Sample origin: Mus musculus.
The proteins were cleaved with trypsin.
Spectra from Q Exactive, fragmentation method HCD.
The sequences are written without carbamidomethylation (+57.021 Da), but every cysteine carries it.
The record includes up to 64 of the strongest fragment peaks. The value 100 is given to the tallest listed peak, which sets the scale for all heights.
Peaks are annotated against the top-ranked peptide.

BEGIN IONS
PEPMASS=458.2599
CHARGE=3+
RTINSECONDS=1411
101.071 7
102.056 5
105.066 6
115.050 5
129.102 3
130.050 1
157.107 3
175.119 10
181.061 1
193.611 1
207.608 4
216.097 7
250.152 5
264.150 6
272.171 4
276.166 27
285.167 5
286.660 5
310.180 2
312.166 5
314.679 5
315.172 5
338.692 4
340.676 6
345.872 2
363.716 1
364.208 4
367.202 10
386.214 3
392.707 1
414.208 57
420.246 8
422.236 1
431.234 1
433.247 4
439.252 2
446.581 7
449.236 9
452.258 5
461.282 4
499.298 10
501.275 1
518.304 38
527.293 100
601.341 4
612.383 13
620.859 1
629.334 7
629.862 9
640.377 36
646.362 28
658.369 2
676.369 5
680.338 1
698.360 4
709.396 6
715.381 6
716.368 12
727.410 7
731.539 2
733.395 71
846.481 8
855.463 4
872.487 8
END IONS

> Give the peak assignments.
y1 at 175.12 | y2 at 276.17 | y3 at 518.30 | y4 at 646.36 | y5 at 733.40 | y5^2+ at 367.20 | y6 at 846.48 | b2 at 285.17 | b3 at 414.21 | b3^2+ at 207.61 | b4 at 527.29 | b4^2+ at 264.15 | b5 at 640.38 | b6 at 727.41 | b6^2+ at 364.21 | b7 at 855.46 | y1-H2O at 157.11 | y3-NH3 at 501.28 | y4-NH3 at 629.33 | y4-H2O^2+ at 314.68 | y4-NH3^2+ at 315.17 | y5-H2O at 715.38 | y5-NH3 at 716.37 | b6-H2O at 709.40 | a3 at 386.21 | a4 at 499.30 | a5 at 612.38 | precursor-H2O^3+ at 452.26 | int(SQ) at 216.10 | immonium Q at 101.07 | immonium E at 102.06

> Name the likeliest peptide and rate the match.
{"RQELLSQK(+114.04)TR": "99%"}

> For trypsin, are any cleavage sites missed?
1, located after R1.